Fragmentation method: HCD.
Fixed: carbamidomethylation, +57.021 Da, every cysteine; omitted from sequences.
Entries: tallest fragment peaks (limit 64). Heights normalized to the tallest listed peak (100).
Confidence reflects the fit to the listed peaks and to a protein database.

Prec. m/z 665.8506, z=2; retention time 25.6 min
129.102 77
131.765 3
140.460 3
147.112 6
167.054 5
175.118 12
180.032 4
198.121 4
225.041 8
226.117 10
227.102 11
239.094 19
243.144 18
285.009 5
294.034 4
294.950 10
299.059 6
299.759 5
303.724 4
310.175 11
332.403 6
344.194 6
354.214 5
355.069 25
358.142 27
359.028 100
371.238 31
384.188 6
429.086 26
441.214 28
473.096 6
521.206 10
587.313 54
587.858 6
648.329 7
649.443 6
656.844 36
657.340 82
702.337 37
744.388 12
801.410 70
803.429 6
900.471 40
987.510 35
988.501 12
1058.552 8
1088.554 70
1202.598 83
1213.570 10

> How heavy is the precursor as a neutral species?
The value is 1329.687 Da, the product of (m/z − 1.00728) and 2.

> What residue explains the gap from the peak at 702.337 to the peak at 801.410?
A difference of 99.073 is observed; it matches valine (V), residue mass 99.068.

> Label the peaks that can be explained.
y(1) 175.12 | y(3) 371.24 | y(5) 587.31 | y(6) 702.34 | y(7) 801.41 | y(8) 900.47 | y(9) 987.51 | y(10) 1088.55 | y(11) 1202.60 | b(2) 243.14 | b(3) 344.19 | b(7) 744.39 | y(3)-NH3 354.21 | b(2)-NH3 226.12 | precursor-H2O 2+ 656.84 | precursor-NH3 2+ 657.34 | internal-EP 227.10

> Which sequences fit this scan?
KNTSVVDSEPVR
Confidence in the match: 0.99

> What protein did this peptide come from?
Nexilin (NEXN, Q0ZGT2), residues 589 to 600.

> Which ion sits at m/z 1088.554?
The identity of the m/z 1088.554 peak is y(10): the last 10 residues (TSVVDSEPVR), charge 1+.

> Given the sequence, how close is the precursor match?
Referenced to the computed m/z of 665.8517, the error is -1.6 ppm.

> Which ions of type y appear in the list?
y1, y3, y5, y6, y7, y8, y9, y10 and y11.